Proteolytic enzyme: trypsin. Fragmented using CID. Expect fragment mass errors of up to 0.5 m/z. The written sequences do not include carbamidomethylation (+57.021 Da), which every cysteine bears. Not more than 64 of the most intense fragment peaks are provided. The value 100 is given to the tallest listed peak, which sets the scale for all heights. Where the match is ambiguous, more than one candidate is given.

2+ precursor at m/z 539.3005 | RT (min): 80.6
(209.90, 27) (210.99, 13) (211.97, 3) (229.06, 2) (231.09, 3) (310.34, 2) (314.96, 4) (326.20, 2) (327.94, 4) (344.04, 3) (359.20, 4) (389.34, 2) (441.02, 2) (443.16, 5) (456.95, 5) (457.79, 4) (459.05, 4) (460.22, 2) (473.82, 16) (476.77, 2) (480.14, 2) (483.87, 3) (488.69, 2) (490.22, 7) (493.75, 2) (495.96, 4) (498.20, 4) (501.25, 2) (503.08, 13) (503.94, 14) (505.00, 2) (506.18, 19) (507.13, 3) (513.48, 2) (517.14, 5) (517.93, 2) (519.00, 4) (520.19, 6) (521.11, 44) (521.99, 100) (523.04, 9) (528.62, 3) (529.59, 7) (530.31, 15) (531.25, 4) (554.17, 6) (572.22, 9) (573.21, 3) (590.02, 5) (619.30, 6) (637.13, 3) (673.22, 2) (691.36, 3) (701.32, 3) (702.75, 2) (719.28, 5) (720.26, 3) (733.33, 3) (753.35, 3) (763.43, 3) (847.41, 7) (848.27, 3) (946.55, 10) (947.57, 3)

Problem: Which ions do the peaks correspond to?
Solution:
m/z 231.09: y2+ +VL
m/z 359.20: y3+ +Q
m/z 506.18: y4+ +F
m/z 619.30: y5+ +I
m/z 763.43: y7+ +GS
m/z 459.05: b5+
m/z 572.22: b6+ +I
m/z 719.28: b7+ +F
m/z 847.41: b8+ +Q
m/z 946.55: b9+ +V
m/z 554.17: b6-H2O+
m/z 701.32: b7-H2O+
m/z 344.04: a4+
m/z 691.36: a7+
m/z 530.31: precursor-H2O++
m/z 507.13: y4+ 13C
m/z 573.21: b6+ 13C
m/z 720.26: b7+ 13C
m/z 848.27: b8+ 13C
m/z 947.57: b9+ 13C

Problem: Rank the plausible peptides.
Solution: SQVGSIFQVL
Chance of being right: 0.99

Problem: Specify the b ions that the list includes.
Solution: b5, b6, b7, b8 and b9.

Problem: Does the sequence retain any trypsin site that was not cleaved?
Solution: It has none.

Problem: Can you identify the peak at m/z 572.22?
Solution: The ion b6+ gives the peak at m/z 572.22; it corresponds to the first 6 residues (SQVGSI), charge 1+.